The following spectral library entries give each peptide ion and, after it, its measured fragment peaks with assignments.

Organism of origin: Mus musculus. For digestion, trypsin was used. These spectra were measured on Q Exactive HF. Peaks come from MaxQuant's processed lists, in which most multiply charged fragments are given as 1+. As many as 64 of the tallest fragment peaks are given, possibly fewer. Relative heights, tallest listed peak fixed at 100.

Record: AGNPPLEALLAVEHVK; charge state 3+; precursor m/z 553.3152
147.113: I = 3 = y1
163.926: I = 1
175.119: I = 1
183.149: I = 4 = int(PL-28)
185.128: I = 2 = int(AL)
199.180: I = 2
209.139: I = 2
211.144: I = 3 = int(PL)
212.103: I = 1 = int(NP)
233.165: I = 14
243.109: I = 9 = b3
243.133: I = 1 = int(LE)
246.181: I = 2 = y2
260.196: I = 1
261.160: I = 14
307.555: I = 1
340.187: I = 4 = int(PLE)
374.242: I = 1
383.240: I = 8 = y3
398.238: I = 1 = y7^2
437.239: I = 5 = int(PPLE)
472.613: I = 8 = y13^3
493.019: I = 2
512.282: I = 3 = y4
536.283: I = 1
582.095: I = 1
590.309: I = 1
611.351: I = 17 = y5
619.312: I = 12
621.361: I = 12 = int(PPLEAL)
629.538: I = 1
635.866: I = 1
644.366: I = 1
649.372: I = 2
668.398: I = 1
682.387: I = 27 = y6
723.838: I = 1
732.398: I = 3
750.377: I = 1 = b8
781.488: I = 1
795.473: I = 11 = y7
845.479: I = 9
979.598: I = 2 = y9
988.197: I = 2
1108.632: I = 6 = y10
1170.652: I = 7
1318.772: I = 9 = y12
1415.825: I = 100 = y13
Conf.: 99%